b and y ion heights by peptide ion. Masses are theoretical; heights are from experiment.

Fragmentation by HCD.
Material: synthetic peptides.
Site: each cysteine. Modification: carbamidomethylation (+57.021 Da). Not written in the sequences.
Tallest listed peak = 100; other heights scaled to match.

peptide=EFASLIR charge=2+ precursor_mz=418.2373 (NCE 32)
m_z:175.119 height:38.5 ann:y1
m_z:277.118 height:5.2 ann:b2
m_z:288.203 height:37.3 ann:y2
m_z:401.287 height:39.2 ann:y3
m_z:488.319 height:93.9 ann:y4
m_z:559.356 height:100.0 ann:y5
m_z:706.425 height:5.2 ann:y6

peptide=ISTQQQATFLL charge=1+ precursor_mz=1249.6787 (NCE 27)
m_z:201.123 height:4.6 ann:b2
m_z:430.230 height:16.5 ann:b4
m_z:558.288 height:46.8 ann:b5
m_z:686.347 height:66.0 ann:b6
m_z:692.398 height:21.6 ann:y6
m_z:757.384 height:71.8 ann:b7
m_z:820.456 height:16.4 ann:y7
m_z:858.432 height:41.7 ann:b8
m_z:1005.500 height:100.0 ann:b9
m_z:1118.584 height:58.7 ann:b10

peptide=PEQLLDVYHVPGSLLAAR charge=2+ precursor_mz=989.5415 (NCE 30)
m_z:175.119 height:7.2 ann:y1
m_z:227.103 height:11.2 ann:b2
m_z:246.156 height:2.0 ann:y2
m_z:317.193 height:2.9 ann:y3
m_z:355.161 height:39.2 ann:b3
m_z:430.277 height:2.3 ann:y4
m_z:468.245 height:21.0 ann:b4
m_z:543.361 height:0.7 ann:y5
m_z:581.329 height:8.9 ann:b5
m_z:641.867 height:0.8 ann:y12(2+)
m_z:687.415 height:2.7 ann:y7
m_z:696.356 height:24.5 ann:b6
m_z:699.380 height:2.2 ann:y13(2+)
m_z:755.922 height:0.8 ann:y14(2+)
m_z:784.468 height:100.0 ann:y8
m_z:795.425 height:9.4 ann:b7
m_z:812.464 height:2.5 ann:y15(2+)
m_z:876.494 height:3.8 ann:y16(2+)
m_z:883.536 height:26.2 ann:y9
m_z:941.015 height:3.0 ann:y17(2+)
m_z:958.488 height:6.9 ann:b8
m_z:1020.595 height:40.9 ann:y10
m_z:1095.547 height:17.8 ann:b9
m_z:1183.658 height:34.0 ann:y11
m_z:1194.615 height:17.0 ann:b10
m_z:1282.727 height:16.7 ann:y12
m_z:1397.754 height:18.5 ann:y13
m_z:1510.838 height:9.2 ann:y14
m_z:1623.922 height:0.9 ann:y15

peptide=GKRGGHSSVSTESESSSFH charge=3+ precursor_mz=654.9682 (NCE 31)
m_z:156.077 height:93.6 ann:y1
m_z:297.167 height:25.8 ann:b6(2+)
m_z:303.145 height:24.3 ann:y2
m_z:340.683 height:38.3 ann:b7(2+)
m_z:342.225 height:2.4 ann:b3
m_z:384.199 height:68.8 ann:b8(2+)
m_z:390.177 height:12.6 ann:y3
m_z:433.733 height:100.0 ann:b9(2+)
m_z:456.268 height:3.9 ann:b5
m_z:477.249 height:45.6 ann:b10(2+)
m_z:527.773 height:23.6 ann:b11(2+)
m_z:564.241 height:44.4 ann:y5
m_z:592.294 height:41.8 ann:b12(2+)
m_z:593.327 height:25.7 ann:b6
m_z:635.810 height:22.0 ann:b13(2+)
m_z:680.359 height:6.3 ann:b7
m_z:693.284 height:18.4 ann:y6
m_z:700.332 height:19.2 ann:b14(2+)
m_z:743.848 height:10.4 ann:b15(2+)
m_z:767.391 height:6.9 ann:b8
m_z:780.316 height:68.0 ann:y7
m_z:787.364 height:3.6 ann:b16(2+)
m_z:830.880 height:12.5 ann:b17(2+)
m_z:866.459 height:15.6 ann:b9
m_z:904.414 height:14.2 ann:b18(2+)
m_z:909.358 height:36.6 ann:y8
m_z:953.491 height:6.3 ann:b10
m_z:1010.406 height:32.6 ann:y9
m_z:1097.438 height:66.7 ann:y10
m_z:1196.507 height:12.3 ann:y11
m_z:1283.539 height:7.8 ann:y12
m_z:1370.571 height:3.8 ann:y13

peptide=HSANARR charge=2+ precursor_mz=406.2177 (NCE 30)
m_z:175.119 height:100.0 ann:y1
m_z:225.098 height:52.3 ann:b2
m_z:294.172 height:5.2 ann:y5(2+)
m_z:296.135 height:2.5 ann:b3
m_z:319.162 height:7.9 ann:b6(2+)
m_z:331.220 height:1.9 ann:y2
m_z:337.688 height:19.2 ann:y6(2+)
m_z:481.215 height:3.8 ann:b5
m_z:516.300 height:6.9 ann:y4
m_z:587.337 height:27.8 ann:y5
m_z:637.316 height:30.9 ann:b6
m_z:674.369 height:54.7 ann:y6

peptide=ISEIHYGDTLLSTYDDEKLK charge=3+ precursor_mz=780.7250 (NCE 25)
m_z:147.113 height:26.7 ann:y1
m_z:201.123 height:17.5 ann:b2
m_z:260.197 height:11.1 ann:y2
m_z:330.166 height:13.5 ann:b3
m_z:455.729 height:15.0 ann:y7(2+)
m_z:508.738 height:16.1 ann:b9(2+)
m_z:517.334 height:13.4 ann:y4
m_z:549.769 height:36.6 ann:y9(2+)
m_z:565.280 height:21.0 ann:b10(2+)
m_z:580.309 height:12.9 ann:b5
m_z:606.311 height:23.4 ann:y10(2+)
m_z:632.361 height:9.9 ann:y5
m_z:665.338 height:21.8 ann:b12(2+)
m_z:743.372 height:44.3 ann:b6
m_z:747.388 height:33.3 ann:y6
m_z:800.394 height:15.0 ann:b7
m_z:880.933 height:12.7 ann:y15(2+)
m_z:910.452 height:48.1 ann:y7
m_z:915.421 height:11.6 ann:b8
m_z:949.463 height:37.8 ann:y16(2+)
m_z:1006.005 height:13.5 ann:y17(2+)
m_z:1011.499 height:52.8 ann:y8
m_z:1016.468 height:48.4 ann:b9
m_z:1070.526 height:11.9 ann:y18(2+)
m_z:1098.531 height:100.0 ann:y9
m_z:1129.552 height:73.4 ann:b10
m_z:1211.615 height:12.2 ann:y10
m_z:1242.636 height:23.1 ann:b11

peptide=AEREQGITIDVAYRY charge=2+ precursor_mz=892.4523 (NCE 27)
m_z:182.081 height:12.6 ann:y1
m_z:357.188 height:10.3 ann:b3
m_z:486.231 height:38.5 ann:b4
m_z:572.283 height:6.1 ann:y4
m_z:671.351 height:100.0 ann:y5
m_z:784.395 height:8.8 ann:b7
m_z:786.378 height:8.5 ann:y6
m_z:792.412 height:41.6 ann:y13(2+)
m_z:801.915 height:71.5 ann:b14(2+)
m_z:1000.510 height:10.1 ann:y8
m_z:1113.553 height:77.8 ann:b10
m_z:1170.615 height:11.2 ann:y10
m_z:1283.659 height:11.5 ann:b12
m_z:1298.674 height:11.5 ann:y11
m_z:1427.717 height:10.7 ann:y12

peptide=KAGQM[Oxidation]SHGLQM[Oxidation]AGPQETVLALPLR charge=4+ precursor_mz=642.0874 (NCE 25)
m_z:175.119 height:2.3 ann:y1
m_z:193.132 height:1.0 ann:y3(2+)
m_z:249.674 height:1.8 ann:y4(2+)
m_z:288.203 height:0.7 ann:y2
m_z:341.734 height:7.8 ann:y6(2+)
m_z:385.256 height:31.5 ann:y3
m_z:391.268 height:1.7 ann:y7(2+)
m_z:401.187 height:2.0 ann:b11(3+)
m_z:424.866 height:1.4 ann:b12(3+)
m_z:441.792 height:1.1 ann:y8(2+)
m_z:443.873 height:3.0 ann:b13(3+)
m_z:463.729 height:0.7 ann:b9(2+)
m_z:476.224 height:1.7 ann:b14(3+)
m_z:498.340 height:32.5 ann:y4
m_z:518.910 height:10.5 ann:b15(3+)
m_z:527.759 height:2.2 ann:b10(2+)
m_z:561.924 height:23.6 ann:b16(3+)
m_z:569.377 height:65.1 ann:y5
m_z:595.607 height:19.4 ann:b17(3+)
m_z:601.276 height:4.8 ann:b11(2+)
m_z:618.869 height:1.3 ann:y11(2+)
m_z:628.629 height:5.2 ann:b18(3+)
m_z:636.795 height:10.6 ann:b12(2+)
m_z:665.306 height:34.8 ann:b13(2+)
m_z:666.324 height:15.3 ann:b19(3+)
m_z:682.461 height:100.0 ann:y6
m_z:690.003 height:1.3 ann:b20(3+)
m_z:713.832 height:3.6 ann:b14(2+)
m_z:777.861 height:25.0 ann:b15(2+)
m_z:781.529 height:12.8 ann:y7
m_z:842.383 height:18.9 ann:b16(2+)
m_z:882.577 height:5.1 ann:y8
m_z:892.906 height:22.7 ann:b17(2+)
m_z:942.441 height:23.9 ann:b18(2+)
m_z:998.983 height:1.9 ann:b19(2+)
m_z:1011.620 height:2.7 ann:y9
m_z:1034.501 height:3.7 ann:b20(2+)

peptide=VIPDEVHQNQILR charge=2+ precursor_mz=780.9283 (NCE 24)
m_z:175.119 height:1.0 ann:y1
m_z:213.160 height:2.5 ann:b2
m_z:288.203 height:0.6 ann:y2
m_z:568.812 height:2.0 ann:y9(2+)
m_z:643.389 height:1.0 ann:y5
m_z:653.350 height:1.3 ann:b6
m_z:674.852 height:100.0 ann:y11(2+)
m_z:731.394 height:3.9 ann:y12(2+)
m_z:771.447 height:2.1 ann:y6
m_z:908.506 height:3.7 ann:y7
m_z:918.468 height:1.2 ann:b8
m_z:1007.574 height:1.2 ann:y8
m_z:1251.644 height:1.0 ann:y10
m_z:1348.697 height:8.9 ann:y11

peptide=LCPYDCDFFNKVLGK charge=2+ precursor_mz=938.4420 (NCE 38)
m_z:147.113 height:29.1 ann:y1
m_z:204.134 height:100.0 ann:y2
m_z:274.122 height:64.4 ann:b2
m_z:317.218 height:91.6 ann:y3
m_z:416.287 height:34.7 ann:y4
m_z:544.382 height:22.6 ann:y5
m_z:614.313 height:4.8 ann:y10(2+)
m_z:658.425 height:26.0 ann:y6
m_z:671.827 height:3.6 ann:y11(2+)
m_z:753.358 height:4.0 ann:y12(2+)
m_z:801.885 height:12.5 ann:y13(2+)
m_z:805.493 height:23.0 ann:y7
m_z:952.561 height:19.5 ann:y8
m_z:1067.588 height:9.8 ann:y9
m_z:1227.619 height:15.4 ann:y10
m_z:1342.646 height:18.3 ann:y11
m_z:1505.709 height:7.6 ann:y12
m_z:1602.762 height:12.1 ann:y13

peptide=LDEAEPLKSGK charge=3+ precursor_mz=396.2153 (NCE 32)
m_z:147.113 height:5.7 ann:y1
m_z:204.134 height:5.6 ann:y2
m_z:229.118 height:13.1 ann:b2
m_z:291.166 height:27.9 ann:y3
m_z:315.203 height:28.6 ann:y6(2+)
m_z:358.161 height:1.8 ann:b3
m_z:415.243 height:2.9 ann:y8(2+)
m_z:419.261 height:25.7 ann:y4
m_z:429.198 height:1.1 ann:b4
m_z:479.764 height:1.8 ann:y9(2+)
m_z:532.345 height:11.6 ann:y5
m_z:537.277 height:5.8 ann:y10(2+)
m_z:629.398 height:100.0 ann:y6
m_z:758.441 height:10.1 ann:y7
m_z:829.478 height:17.3 ann:y8

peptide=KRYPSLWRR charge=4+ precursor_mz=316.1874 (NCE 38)
m_z:166.114 height:1.5 ann:y2(2+)
m_z:175.119 height:100.0 ann:y1
m_z:259.153 height:9.8 ann:y3(2+)
m_z:285.203 height:5.3 ann:b2
m_z:315.695 height:19.2 ann:y4(2+)
m_z:331.220 height:5.4 ann:y2
m_z:359.211 height:54.2 ann:y5(2+)
m_z:378.549 height:7.0 ann:y8(3+)
m_z:407.738 height:28.3 ann:y6(2+)
m_z:489.269 height:5.2 ann:y7(2+)
m_z:517.299 height:9.1 ann:y3
m_z:630.383 height:3.1 ann:y4
m_z:717.415 height:6.9 ann:y5

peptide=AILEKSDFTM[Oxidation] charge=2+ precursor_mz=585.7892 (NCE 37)
m_z:166.053 height:100.0 ann:y1
m_z:185.128 height:76.5 ann:b2
m_z:267.101 height:50.3 ann:y2
m_z:298.213 height:11.9 ann:b3
m_z:414.169 height:8.2 ann:y3
m_z:427.255 height:3.5 ann:b4
m_z:529.196 height:1.8 ann:y4
m_z:616.228 height:3.4 ann:y5
m_z:642.382 height:3.1 ann:b6
m_z:744.323 height:24.4 ann:y6
m_z:757.409 height:7.8 ann:b7
m_z:873.366 height:22.3 ann:y7
m_z:986.450 height:31.8 ann:y8

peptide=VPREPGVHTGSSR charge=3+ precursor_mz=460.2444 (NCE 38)
m_z:175.119 height:43.2 ann:y1
m_z:322.659 height:20.8 ann:y6(2+)
m_z:406.204 height:43.7 ann:y4
m_z:449.230 height:15.8 ann:y9(2+)
m_z:482.272 height:10.1 ann:b4
m_z:507.252 height:100.0 ann:y5
m_z:636.346 height:44.8 ann:b6
m_z:640.329 height:17.8 ann:y12(2+)
m_z:644.311 height:30.0 ann:y6
m_z:735.415 height:47.2 ann:b7